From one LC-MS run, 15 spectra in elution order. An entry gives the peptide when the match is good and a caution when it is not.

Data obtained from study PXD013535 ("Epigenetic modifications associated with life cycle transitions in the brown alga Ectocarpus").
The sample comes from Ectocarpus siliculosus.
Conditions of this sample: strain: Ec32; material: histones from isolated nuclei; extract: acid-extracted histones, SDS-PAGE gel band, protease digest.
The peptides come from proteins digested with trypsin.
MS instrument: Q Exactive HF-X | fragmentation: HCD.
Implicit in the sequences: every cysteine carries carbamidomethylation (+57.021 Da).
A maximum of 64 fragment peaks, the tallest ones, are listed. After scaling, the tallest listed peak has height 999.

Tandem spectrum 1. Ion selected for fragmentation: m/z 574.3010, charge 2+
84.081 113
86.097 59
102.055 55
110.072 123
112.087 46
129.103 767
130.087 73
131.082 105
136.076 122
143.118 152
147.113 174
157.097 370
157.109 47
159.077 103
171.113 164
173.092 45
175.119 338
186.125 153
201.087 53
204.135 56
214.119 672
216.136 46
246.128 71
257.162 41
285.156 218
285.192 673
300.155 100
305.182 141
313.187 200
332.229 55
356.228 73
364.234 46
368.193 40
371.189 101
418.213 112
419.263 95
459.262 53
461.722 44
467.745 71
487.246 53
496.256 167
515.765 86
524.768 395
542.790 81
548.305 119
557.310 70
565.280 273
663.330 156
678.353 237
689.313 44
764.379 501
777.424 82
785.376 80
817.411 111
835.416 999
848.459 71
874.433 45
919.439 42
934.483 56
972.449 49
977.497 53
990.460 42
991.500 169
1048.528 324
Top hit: VGGVATDESGKK (0.98)
Monoisotopic mass: 1146.5881 Da | Precursor mass error: -0.5 ppm | Cleavages seen: 10 of 11 | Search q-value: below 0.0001 | Protein: DEP domain-containing protein (Esi_0120_0001, D7FIE7) | Residues the ladder does not order: G10-K11
Fragment matches:
ion	m/z
imm. K-NH3	84.08
imm. E	102.06
a(2)	129.10
y(1)-NH3	130.09
int VA-CO	143.12
y(1)	147.11
b(2)	157.10
int VA	171.11
int AT	173.09
a(3)	186.13
b(3)	214.12
int GGVA	285.16
a(4)	285.19
b(4)	313.19
y(3)	332.23
y(8)++	418.21
y(4)	419.26
y(9)++	467.75
y(10)-H2O++	487.25
y(10)++	496.26
y(11)-H2O++	515.77
y(11)++	524.77
y(5)	548.31
y(6)	663.33
y(7)	764.38
y(8)-H2O	817.41
y(8)	835.42
y(9)	934.48
y(10)	991.50
y(11)	1048.53

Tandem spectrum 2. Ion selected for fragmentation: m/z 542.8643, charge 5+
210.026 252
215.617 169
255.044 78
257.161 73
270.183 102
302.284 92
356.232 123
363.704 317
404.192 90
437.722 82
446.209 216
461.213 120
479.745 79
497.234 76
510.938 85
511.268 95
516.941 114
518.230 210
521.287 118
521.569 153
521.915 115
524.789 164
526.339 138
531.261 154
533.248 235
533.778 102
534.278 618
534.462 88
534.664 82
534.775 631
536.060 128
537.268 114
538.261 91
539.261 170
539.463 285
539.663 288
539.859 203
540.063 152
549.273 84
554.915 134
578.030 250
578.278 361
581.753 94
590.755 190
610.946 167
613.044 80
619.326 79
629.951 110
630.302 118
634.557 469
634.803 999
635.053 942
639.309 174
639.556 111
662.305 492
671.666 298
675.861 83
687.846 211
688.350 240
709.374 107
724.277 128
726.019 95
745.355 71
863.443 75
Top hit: SASRPARPGPAPGGDRDGGRGGYGGGGDR (0.90)
Monoisotopic mass: 2709.2828 Da | Precursor mass error: +0.8 ppm | Cleavages seen: 10 of 28 | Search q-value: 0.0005 | Protein: Plectin/eS10 N-terminal domain-containing protein (Esi_0071_0067, D7G639) | Residues the ladder does not order: S1-R7, P10-A11, P12-D15, G18-Y23, G26-R29
Fragment matches:
ion	m/z
b(7)++	363.70
y(4)	404.19
y(14)+++	446.21
y(5)	461.21
b(16)+++	510.94
b(16)+++ isotope	511.27
y(6)	518.23
b(11)++	524.79
y(12)++	533.25
p-H2O^5	539.26
p-NH3^5	539.46
p-NH3^5 isotope	539.66
p-NH3^5 2nd isotope	539.86
p-NH3^5 3rd isotope	540.06
b(17)+++	549.27
y(18)+++	554.92
y(13)-H2O++	581.75
y(13)++	590.76
y(20)+++	610.95
y(21)+++	629.95
y(22)+++	662.31
b(15)++	687.85
b(15)++ isotope	688.35
b(7)-NH3	709.37
b(9)-NH3	863.44

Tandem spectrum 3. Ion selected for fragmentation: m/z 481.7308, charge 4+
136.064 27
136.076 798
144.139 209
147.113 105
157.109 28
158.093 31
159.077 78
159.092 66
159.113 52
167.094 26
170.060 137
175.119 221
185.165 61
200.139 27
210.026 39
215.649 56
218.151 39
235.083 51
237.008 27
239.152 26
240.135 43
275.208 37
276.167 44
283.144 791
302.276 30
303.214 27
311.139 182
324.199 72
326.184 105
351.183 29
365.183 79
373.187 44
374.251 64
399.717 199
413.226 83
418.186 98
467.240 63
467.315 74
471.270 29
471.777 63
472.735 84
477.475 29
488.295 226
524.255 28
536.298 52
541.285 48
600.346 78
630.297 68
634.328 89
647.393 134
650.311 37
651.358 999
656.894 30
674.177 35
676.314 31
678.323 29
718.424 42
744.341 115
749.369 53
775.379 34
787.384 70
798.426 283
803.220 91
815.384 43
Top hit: WREM[Oxidation]DDNDKAPFQKK (0.90)
Monoisotopic mass: 1922.8945 Da | Precursor mass error: -0.2 ppm | Cleavages seen: 4 of 14 | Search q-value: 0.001 | Protein: ATHMG (ARABIDOPSIS THALIANA HIGH MOBILITY GROUP) transcription factor (Esi_0159_0039, D7FLE3) | Residues the ladder does not order: W1-K9, P11-Q13
Fragment matches:
ion	m/z
y(1)	147.11
imm. W	159.09
y(2)	275.21
y(5)++	324.20
p-NH3++++	477.48
y(5)	647.39
y(6)	718.42

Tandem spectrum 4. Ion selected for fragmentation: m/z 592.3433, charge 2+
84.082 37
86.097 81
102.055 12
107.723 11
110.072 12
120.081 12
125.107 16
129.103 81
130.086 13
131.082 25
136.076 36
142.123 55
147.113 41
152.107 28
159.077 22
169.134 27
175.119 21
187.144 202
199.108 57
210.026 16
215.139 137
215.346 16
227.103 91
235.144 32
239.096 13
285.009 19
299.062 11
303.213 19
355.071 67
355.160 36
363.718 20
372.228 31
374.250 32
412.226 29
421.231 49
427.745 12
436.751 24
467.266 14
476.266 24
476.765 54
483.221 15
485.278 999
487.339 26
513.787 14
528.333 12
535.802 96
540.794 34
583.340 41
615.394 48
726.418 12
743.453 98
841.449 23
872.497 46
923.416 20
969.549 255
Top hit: LTPEQQLARK (0.99)
Monoisotopic mass: 1182.6721 Da | Precursor mass error: -0.0 ppm | Cleavages seen: 9 of 9 | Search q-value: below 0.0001 | Protein: Ubiquinol cytochrome c reductase subunit QCR7 (QCR, D8LK78) | Residues the ladder does not order: none
Fragment matches:
ion	m/z
imm. K-NH3	84.08
imm. L/I	86.10
imm. E	102.06
y(1)-H2O	129.10
y(1)-NH3	130.09
y(1)	147.11
a(2)	187.14
int TP	199.11
b(2)	215.14
int PE	227.10
y(2)	303.21
int PEQ	355.16
y(6)-NH3++	363.72
y(6)++	372.23
y(3)	374.25
y(7)-H2O++	427.75
y(7)++	436.75
y(8)-NH3++	476.77
int PEQQ	483.22
y(8)++	485.28
y(4)	487.34
y(9)++	535.80
p-H2O++	583.34
y(5)	615.39
y(6)	743.45
y(7)	872.50
y(8)	969.55

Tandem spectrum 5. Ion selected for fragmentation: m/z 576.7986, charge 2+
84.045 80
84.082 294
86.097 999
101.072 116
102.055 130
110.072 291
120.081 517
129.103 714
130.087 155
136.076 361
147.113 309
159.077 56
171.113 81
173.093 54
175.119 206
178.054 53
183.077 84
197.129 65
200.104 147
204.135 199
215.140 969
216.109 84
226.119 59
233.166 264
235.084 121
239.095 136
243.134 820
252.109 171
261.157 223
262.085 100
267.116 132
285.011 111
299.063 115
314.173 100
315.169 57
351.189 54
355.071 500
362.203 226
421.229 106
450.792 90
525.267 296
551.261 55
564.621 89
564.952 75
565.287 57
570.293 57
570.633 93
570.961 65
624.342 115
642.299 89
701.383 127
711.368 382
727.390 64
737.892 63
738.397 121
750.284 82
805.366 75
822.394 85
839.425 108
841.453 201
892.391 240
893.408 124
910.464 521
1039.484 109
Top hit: LEAQSVYTNK (0.99)
Monoisotopic mass: 1151.5823 Da | Precursor mass error: +0.3 ppm | Cleavages seen: 8 of 9 | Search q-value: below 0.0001 | Protein: Uncharacterized protein (Esi_0516_0005, D8LNZ3) | Residues the ladder does not order: L1-E2
Fragment matches:
ion	m/z
imm. E-H2O	84.05
imm. K-NH3	84.08
imm. L/I	86.10
imm. Q	101.07
imm. E	102.06
y(1)-H2O	129.10
y(1)-NH3	130.09
imm. Y	136.08
y(1)	147.11
int AQ	200.10
a(2)	215.14
b(2)	243.13
y(2)	261.16
b(3)	314.17
int QSV	315.17
y(3)	362.20
y(4)	525.27
y(5)	624.34
y(6)	711.37
y(7)-NH3	822.39
y(7)	839.43
y(8)	910.46

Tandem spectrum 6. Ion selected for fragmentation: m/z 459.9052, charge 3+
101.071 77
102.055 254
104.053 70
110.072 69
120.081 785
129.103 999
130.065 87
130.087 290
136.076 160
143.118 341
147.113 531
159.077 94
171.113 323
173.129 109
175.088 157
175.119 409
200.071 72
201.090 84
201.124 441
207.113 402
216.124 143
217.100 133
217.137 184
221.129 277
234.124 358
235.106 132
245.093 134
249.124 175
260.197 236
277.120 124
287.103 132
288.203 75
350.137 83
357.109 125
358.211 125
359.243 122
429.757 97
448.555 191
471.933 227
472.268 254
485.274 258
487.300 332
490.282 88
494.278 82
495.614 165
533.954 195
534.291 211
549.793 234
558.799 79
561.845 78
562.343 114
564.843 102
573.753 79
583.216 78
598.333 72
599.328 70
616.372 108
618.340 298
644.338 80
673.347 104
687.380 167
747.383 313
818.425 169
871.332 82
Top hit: NFEENKENILK (0.99)
Monoisotopic mass: 1376.6936 Da | Precursor mass error: +0.1 ppm | Cleavages seen: 6 of 10 | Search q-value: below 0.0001 | Protein: ATP synthase subunit b, chloroplastic (atpG, D1J794) | Residues the ladder does not order: N1-F2, N5-K6, E7-I9
Fragment matches:
ion	m/z
imm. E	102.06
imm. F	120.08
y(1)-H2O	129.10
y(1)-NH3	130.09
y(1)	147.11
a(2)	234.12
b(2)-NH3	245.09
y(2)	260.20
y(7)++	429.76
y(8)-H2O++	485.27
y(8)++	494.28
y(9)-H2O++	549.79
y(9)++	558.80
y(5)	616.37

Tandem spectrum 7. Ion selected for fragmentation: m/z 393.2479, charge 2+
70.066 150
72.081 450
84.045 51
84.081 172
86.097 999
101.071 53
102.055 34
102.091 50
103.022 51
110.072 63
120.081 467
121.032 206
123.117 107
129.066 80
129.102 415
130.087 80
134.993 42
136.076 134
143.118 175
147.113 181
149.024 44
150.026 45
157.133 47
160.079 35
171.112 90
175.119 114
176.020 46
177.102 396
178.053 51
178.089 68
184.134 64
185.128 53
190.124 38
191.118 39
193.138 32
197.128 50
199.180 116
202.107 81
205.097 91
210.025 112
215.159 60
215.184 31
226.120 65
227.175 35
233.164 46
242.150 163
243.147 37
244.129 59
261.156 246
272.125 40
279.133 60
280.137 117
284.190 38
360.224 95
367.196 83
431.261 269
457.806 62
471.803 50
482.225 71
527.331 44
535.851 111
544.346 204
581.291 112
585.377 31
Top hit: AGLLAVNK (0.99)
Monoisotopic mass: 784.4807 Da | Precursor mass error: +0.7 ppm | Cleavages seen: 6 of 7 | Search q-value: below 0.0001 | Protein: ATP-citrate synthase (Esi_0175_0014, D7FN48) | Residues the ladder does not order: A1-G2
Fragment matches:
ion	m/z
imm. V	72.08
imm. K-NH3	84.08
imm. L/I	86.10
a(2)	101.07
b(2)	129.07
y(1)-H2O	129.10
y(1)-NH3	130.09
y(1)	147.11
b(3)	242.15
y(2)-H2O	243.15
y(2)-NH3	244.13
y(2)	261.16
y(3)	360.22
y(4)	431.26
y(5)	544.35

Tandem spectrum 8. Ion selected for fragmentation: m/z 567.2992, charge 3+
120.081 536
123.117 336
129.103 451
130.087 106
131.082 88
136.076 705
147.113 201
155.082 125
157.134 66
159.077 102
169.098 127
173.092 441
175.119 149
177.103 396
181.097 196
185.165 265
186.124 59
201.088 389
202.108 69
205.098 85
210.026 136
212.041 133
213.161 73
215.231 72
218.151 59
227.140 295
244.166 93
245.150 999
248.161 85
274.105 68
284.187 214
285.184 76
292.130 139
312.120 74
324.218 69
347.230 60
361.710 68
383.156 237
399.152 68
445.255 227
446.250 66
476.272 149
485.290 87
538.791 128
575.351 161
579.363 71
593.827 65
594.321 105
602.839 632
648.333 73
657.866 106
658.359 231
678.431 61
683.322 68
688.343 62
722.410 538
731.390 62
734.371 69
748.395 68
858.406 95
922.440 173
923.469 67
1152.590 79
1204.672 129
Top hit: GFYQPGEDKVIYRK (0.90)
Monoisotopic mass: 1698.8730 Da | Precursor mass error: +1.7 ppm | Cleavages seen: 5 of 13 | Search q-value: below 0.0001 | Protein: N-acetyltransferase domain-containing protein (Esi_0041_0031, D8LMS1) | Residues the ladder does not order: G1-F2, Y3-Q4, P5-K9, I11-R13
Fragment matches:
ion	m/z
imm. F	120.08
y(1)-H2O	129.10
y(1)-NH3	130.09
imm. Y	136.08
y(1)	147.11
a(2)	177.10
b(2)	205.10
int PGED	399.15
y(4)	579.36
y(10)-NH3++	594.32
y(10)++	602.84
y(11)-H2O++	657.87
y(11)-NH3++	658.36
y(5)	678.43
y(12)++	748.40
y(10)	1204.67

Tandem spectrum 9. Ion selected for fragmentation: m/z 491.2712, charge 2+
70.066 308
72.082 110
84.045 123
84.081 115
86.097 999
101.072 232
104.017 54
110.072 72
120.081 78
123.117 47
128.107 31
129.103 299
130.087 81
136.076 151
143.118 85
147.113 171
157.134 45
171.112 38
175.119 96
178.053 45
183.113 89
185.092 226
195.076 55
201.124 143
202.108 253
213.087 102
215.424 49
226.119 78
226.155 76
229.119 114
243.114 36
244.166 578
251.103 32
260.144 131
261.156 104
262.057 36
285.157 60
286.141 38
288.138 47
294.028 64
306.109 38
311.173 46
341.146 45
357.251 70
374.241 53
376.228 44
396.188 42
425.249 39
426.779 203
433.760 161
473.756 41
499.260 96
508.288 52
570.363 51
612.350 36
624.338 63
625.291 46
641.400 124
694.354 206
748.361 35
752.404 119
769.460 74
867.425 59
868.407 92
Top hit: DPQANVLPK (0.99)
Monoisotopic mass: 980.5291 Da | Precursor mass error: -1.3 ppm | Cleavages seen: 7 of 8 | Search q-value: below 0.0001 | Protein: Uncharacterized protein (Esi_0176_0063, D8LGT3) | Residues the ladder does not order: N5-V6
Fragment matches:
ion	m/z
imm. P	70.07
imm. V	72.08
imm. Q-NH3	84.05
imm. K-NH3	84.08
imm. L/I	86.10
imm. Q	101.07
y(1)-H2O	129.10
y(1)-NH3	130.09
y(1)	147.11
a(2)	185.09
b(2)-H2O	195.08
b(2)	213.09
int PQ	226.12
y(2)-H2O	226.16
y(2)	244.17
int ANV	285.16
b(3)	341.15
y(3)	357.25
y(8)-NH3++	425.25
y(8)++	433.76
y(5)	570.36
b(6)	625.29
y(6)	641.40
y(7)	769.46

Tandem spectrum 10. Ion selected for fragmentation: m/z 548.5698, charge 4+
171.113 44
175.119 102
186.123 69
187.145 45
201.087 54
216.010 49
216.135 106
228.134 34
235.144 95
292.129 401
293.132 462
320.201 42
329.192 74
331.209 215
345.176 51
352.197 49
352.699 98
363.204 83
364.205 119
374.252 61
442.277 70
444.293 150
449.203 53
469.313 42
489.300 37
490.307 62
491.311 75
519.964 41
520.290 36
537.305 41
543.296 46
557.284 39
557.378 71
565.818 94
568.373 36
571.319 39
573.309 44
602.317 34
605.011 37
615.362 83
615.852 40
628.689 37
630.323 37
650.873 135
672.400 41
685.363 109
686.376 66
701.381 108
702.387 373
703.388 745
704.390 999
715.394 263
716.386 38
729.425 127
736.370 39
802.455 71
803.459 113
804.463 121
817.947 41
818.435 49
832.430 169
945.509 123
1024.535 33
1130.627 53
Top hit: INKLVQGKGPVAEQGDLIGVR (0.90)
Monoisotopic mass: 2190.2485 Da | Precursor mass error: +0.7 ppm | Cleavages seen: 8 of 20 | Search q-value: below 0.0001 | Protein: peptidylprolyl isomerase (Esi_0187_0002, D7FP62) | Residues the ladder does not order: I1-N2, K3-L4, V5-Q14, G19-V20
Fragment matches:
ion	m/z
y(1)	175.12
b(2)	228.13
y(3)	331.21
y(4)	444.29
b(4)	469.31
y(5)	557.38
y(6)	672.40
y(7)	729.43
b(16)++	817.95
Probable co-eluting peptide: SKEAVGKLFNELGPR (3+, m/z 548.97): b(2) 216.14, y(3) 329.19, b(3) 345.18, y(4) 442.28, y(5) 571.32, y(6) 685.36, y(7) 832.43, y(8) 945.51, y(10) 1130.63

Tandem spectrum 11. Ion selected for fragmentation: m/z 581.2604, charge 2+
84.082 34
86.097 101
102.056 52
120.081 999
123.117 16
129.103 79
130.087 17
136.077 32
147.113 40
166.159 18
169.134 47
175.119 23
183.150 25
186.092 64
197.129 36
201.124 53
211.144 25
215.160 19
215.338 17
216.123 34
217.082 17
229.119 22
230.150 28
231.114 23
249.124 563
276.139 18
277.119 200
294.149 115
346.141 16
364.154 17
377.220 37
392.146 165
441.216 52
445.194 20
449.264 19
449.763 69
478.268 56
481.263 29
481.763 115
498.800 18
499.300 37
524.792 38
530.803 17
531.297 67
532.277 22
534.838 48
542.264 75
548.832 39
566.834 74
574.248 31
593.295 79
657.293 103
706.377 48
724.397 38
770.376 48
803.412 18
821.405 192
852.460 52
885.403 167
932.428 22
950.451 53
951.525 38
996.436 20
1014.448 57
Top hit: FEDIDTFM[Oxidation]K (0.99)
Monoisotopic mass: 1160.5060 Da | Precursor mass error: +0.2 ppm | Cleavages seen: 8 of 8 | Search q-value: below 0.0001 | Protein: Uncharacterized protein (Esi_0003_0221, D7FW46) | Residues the ladder does not order: none
Fragment matches:
ion	m/z
imm. K-NH3	84.08
imm. L/I	86.10
imm. E	102.06
imm. F	120.08
y(1)-H2O	129.10
y(1)-NH3	130.09
y(1)	147.11
int DI-CO	201.12
int DT	217.08
int DI	229.12
y(2)-CH4SO	230.15
a(2)	249.12
y(2)-H2O	276.14
b(2)	277.12
y(2)	294.15
a(3)	364.15
y(3)-CH4SO	377.22
b(3)	392.15
y(3)	441.22
int DIDT	445.19
y(4)-CH4SO	478.27
y(4)	542.26
y(5)-CH4SO	593.30
y(5)	657.29
y(6)-CH4SO	706.38
y(6)	770.38
y(7)-CH4SO	821.41
y(7)	885.40
y(8)-CH4SO	950.45
y(8)-H2O	996.44
y(8)	1014.45

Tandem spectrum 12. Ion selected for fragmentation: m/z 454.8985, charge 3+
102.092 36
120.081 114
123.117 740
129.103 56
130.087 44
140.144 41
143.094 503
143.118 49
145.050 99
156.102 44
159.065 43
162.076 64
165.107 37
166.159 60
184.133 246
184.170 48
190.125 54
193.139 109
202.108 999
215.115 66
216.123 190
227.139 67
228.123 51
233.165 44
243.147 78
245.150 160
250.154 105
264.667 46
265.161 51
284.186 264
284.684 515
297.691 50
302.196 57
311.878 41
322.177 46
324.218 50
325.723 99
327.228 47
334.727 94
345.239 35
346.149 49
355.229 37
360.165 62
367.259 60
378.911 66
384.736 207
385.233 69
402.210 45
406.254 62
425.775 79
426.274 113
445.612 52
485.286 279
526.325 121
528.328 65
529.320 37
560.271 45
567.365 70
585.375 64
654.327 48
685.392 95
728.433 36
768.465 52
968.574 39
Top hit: IFGIDYGHGEVR (0.60)
Fragment matches:
ion	m/z
imm. F	120.08
a(2)	233.17
b(2)-H2O	243.15
y(6)	654.33

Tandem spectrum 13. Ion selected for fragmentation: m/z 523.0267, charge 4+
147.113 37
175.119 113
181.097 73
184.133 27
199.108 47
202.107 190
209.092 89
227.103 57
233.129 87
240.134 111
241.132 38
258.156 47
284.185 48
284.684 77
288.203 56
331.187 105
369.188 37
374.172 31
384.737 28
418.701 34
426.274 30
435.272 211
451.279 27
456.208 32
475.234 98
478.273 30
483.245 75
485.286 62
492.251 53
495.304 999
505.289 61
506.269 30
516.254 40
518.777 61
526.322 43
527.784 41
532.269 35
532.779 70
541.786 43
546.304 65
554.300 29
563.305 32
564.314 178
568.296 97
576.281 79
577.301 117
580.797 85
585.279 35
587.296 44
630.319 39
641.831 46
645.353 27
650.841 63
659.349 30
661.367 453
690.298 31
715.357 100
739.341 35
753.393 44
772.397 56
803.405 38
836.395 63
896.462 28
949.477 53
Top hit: EKTDKPFHVAFQPEFLR (0.99)
Monoisotopic mass: 2088.0793 Da | Precursor mass error: -0.7 ppm | Cleavages seen: 9 of 16 | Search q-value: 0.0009 | Residues the ladder does not order: E1-H8
Fragment matches:
ion	m/z
y(1)	175.12
b(2)-H2O	240.13
y(2)	288.20
y(5)++	331.19
int PEF	374.17
y(3)	435.27
b(4)-H2O	456.21
b(8)-H2O++	483.25
b(8)++	492.25
b(9)-H2O++	532.78
b(9)++	541.79
y(4)-H2O	546.30
y(4)	564.31
b(10)-H2O++	568.30
b(10)++	577.30
b(11)-H2O++	641.83
b(11)++	650.84
y(5)	661.37
y(6)-NH3	772.40
b(16)-NH3++	949.48

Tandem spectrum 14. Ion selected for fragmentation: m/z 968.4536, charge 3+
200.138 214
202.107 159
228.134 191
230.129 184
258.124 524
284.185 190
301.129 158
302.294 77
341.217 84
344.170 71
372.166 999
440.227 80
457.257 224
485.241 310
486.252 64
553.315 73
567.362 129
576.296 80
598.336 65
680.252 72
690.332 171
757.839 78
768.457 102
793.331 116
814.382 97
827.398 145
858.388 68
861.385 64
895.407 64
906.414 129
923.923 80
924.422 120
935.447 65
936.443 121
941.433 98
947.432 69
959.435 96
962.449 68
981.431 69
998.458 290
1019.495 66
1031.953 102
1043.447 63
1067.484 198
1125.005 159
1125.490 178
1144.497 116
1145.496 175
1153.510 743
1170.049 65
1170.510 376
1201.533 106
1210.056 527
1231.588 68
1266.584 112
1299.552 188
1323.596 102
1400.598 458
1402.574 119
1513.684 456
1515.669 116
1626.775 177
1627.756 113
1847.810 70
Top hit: AWNILGDAESGYILTEGDGNHNCLQR (0.99)
Monoisotopic mass: 2902.3304 Da | Precursor mass error: +2.9 ppm | Cleavages seen: 19 of 25 | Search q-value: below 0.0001 | Protein: Ankyrin repeat protein (Esi_0171_0041, D7FMW2) | Residues the ladder does not order: A1-W2, E9-S10, G17-D18, C23-R26
Fragment matches:
ion	m/z
int NI-CO	200.14
int NI	228.13
a(2)	230.13
b(2)	258.12
int WN	301.13
int NIL	341.22
a(3)	344.17
b(3)	372.17
a(4)	457.26
b(4)	485.24
y(4)	576.30
b(5)	598.34
y(5)	690.33
y(6)	827.40
y(15)++	895.41
y(16)++	923.92
y(7)-NH3	924.42
y(7)	941.43
p-H2O+++	962.45
y(8)-NH3	981.43
y(8)	998.46
y(18)++	1031.95
y(19)++	1067.48
y(20)++	1125.01
y(21)-H2O++	1144.50
y(21)++	1153.51
y(10)	1170.51
y(22)-NH3++	1201.53
y(22)++	1210.06
y(23)++	1266.58
y(11)	1299.55
y(24)++	1323.60
y(12)	1400.60
y(13)	1513.68
y(14)	1626.78

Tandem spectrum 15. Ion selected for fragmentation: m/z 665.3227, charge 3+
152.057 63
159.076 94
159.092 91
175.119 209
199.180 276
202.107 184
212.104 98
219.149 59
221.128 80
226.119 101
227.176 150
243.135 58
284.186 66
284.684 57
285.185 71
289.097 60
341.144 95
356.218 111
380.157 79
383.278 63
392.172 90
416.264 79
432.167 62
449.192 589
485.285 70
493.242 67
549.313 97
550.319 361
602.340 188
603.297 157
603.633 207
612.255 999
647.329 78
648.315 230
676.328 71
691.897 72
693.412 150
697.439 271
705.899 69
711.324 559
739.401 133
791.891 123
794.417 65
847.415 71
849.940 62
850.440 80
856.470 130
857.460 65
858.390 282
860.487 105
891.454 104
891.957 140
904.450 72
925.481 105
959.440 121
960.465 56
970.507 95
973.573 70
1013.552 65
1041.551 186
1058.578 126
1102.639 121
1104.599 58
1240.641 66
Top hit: DAPQDVQDSIWHWAVAR (0.90)
Monoisotopic mass: 1992.9442 Da | Precursor mass error: +1.0 ppm | Cleavages seen: 8 of 16 | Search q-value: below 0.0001 | Protein: Mannitol 1-phosphate dehydrogenase (MPDH1, D7FMJ8) | Residues the ladder does not order: D1-A2, P3-Q4, D5-Q7, D8-I10, A14-A16
Fragment matches:
ion	m/z
a(2)	159.08
imm. W	159.09
y(1)	175.12
y(4)	416.26
y(5)	602.34
y(11)-NH3++	676.33
y(6)	739.40
y(13)++	791.89
y(14)-NH3++	847.42
y(15)++	904.45
y(7)	925.48
y(10)	1240.64